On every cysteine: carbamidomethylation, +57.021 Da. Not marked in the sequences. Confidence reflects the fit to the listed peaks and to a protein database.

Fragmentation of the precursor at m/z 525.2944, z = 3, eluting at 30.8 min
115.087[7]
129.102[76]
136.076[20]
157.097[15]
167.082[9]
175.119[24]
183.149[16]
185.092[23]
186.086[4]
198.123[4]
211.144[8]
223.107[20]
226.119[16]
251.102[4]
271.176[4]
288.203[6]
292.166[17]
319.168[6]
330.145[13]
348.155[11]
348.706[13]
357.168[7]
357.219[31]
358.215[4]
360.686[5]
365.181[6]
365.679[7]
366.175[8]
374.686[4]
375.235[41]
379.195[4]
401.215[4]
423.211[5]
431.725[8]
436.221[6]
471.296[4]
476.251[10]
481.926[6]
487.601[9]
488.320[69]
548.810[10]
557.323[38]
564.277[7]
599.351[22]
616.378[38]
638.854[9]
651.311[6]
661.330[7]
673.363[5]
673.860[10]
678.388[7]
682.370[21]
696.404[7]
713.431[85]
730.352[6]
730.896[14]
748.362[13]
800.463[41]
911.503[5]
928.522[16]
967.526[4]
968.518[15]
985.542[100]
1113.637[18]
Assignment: LPSYKGQSPQLSLR
Posterior probability: 99%
Elemental formula: C70H116N20O21
Mass error: -0.6 ppm
Intensity explained: 82%
Bond coverage: 13 of 13
Fragment ions: 136.076 imm(Y), 157.097 internal-PS-CO, 167.082 internal-PS-H2O, 175.119 y1, 183.149 a2, 185.092 internal-PS, 186.086 internal-GQ, 198.123 internal-PQ-CO, 211.144 b2, 223.107 internal-SY-CO, 226.119 internal-PQ, 251.102 internal-SY, 271.176 y2-NH3, 288.203 y2, 292.166 internal-YK, 330.145 internal-PSY-H2O, 348.155 internal-PSY, 348.706 y6-NH3^2+, 357.219 y6^2+, 375.235 y3, 379.195 b7-NH3^2+, 401.215 internal-KGQS, 436.221 internal-SYKG, 471.296 y4-NH3, 476.251 internal-PSYK, 487.601 y13^3+, 488.320 y4, 548.810 y10-NH3^2+, 557.323 y10^2+, 599.351 y5-NH3, 616.378 y5, 638.854 y11^2+, 661.330 internal-PSYKGQ, 673.363 y12-H2O^2+, 673.860 y12-NH3^2+, 682.370 y12^2+, 696.404 y6-NH3, 713.431 y6, 730.896 y13^2+, 800.463 y7, 911.503 y8-NH3, 928.522 y8, 967.526 y9-H2O, 968.518 y9-NH3, 985.542 y9, 1113.637 y10

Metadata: Sample conditions: run type: standard. The technique used to fragment the peptides was HCD. No biological sample was used; the peptides were synthesised.